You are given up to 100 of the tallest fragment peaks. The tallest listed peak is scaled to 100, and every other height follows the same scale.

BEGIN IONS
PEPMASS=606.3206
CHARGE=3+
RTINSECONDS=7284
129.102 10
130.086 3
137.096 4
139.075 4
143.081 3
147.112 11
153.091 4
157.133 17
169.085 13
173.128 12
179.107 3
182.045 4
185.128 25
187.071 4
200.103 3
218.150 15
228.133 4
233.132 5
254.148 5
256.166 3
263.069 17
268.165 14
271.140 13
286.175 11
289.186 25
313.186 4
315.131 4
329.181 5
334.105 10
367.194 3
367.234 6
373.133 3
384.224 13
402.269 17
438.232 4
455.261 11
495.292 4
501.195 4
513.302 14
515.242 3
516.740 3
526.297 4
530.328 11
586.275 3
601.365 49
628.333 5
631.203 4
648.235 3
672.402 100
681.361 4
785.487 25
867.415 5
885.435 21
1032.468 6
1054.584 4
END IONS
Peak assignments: 147.112 (y1), 218.150 (y2), 289.186 (y3), 402.269 (y4), 530.328 (y5), 601.365 (y6), 672.402 (y7), 785.487 (y8), 185.128 (b2), 286.175 (b3), 513.302 (b5), 628.333 (b6), 885.435 (b9), 1032.468 (b10), 129.102 (y1-H2O), 130.086 (y1-NH3), 1054.584 (y11-CH4SO), 268.165 (b3-H2O), 367.234 (b4-H2O), 495.292 (b5-H2O), 681.361 (b7-H2O), 867.415 (b9-H2O), 157.133 (a2), 143.081 (internal AA), 187.071 (internal DA), 200.103 (internal AQ), 228.133 (internal VQ), 256.166 (internal IAA), 263.069 (internal DM[+15.9949]), 271.140 (internal AAQ), 313.186 (internal AQI), 315.131 (internal QDA), 329.181 (internal TVQ), 334.105 (internal ADM[+15.9949]), 373.133 (internal DAAD), 384.224 (internal IAAQ)
Shortlist:
- IATVQDAADM[+15.9949]IAAQIAAK (0.99)
Chemical formula: C77H133N21O27S
Theoretical neutral mass: 1815.9400 Da
Bond coverage: 13 of 17
Species: Chlamydomonas reinhardtii
Precursor neutral mass: 1815.940 Da

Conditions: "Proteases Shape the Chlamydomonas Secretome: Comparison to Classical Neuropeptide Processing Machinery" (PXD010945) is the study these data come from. In terms of species, the sample is from Chlamydomonas reinhardtii. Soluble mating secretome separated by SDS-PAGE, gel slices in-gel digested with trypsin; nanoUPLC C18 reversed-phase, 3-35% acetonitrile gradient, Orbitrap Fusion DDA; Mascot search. Recorded for this sample: material: soluble secretome of mating gametes; extract: SDS-PAGE gel slice, tryptic digest. Cleavage enzyme: trypsin. Spectra were acquired on Orbitrap Fusion.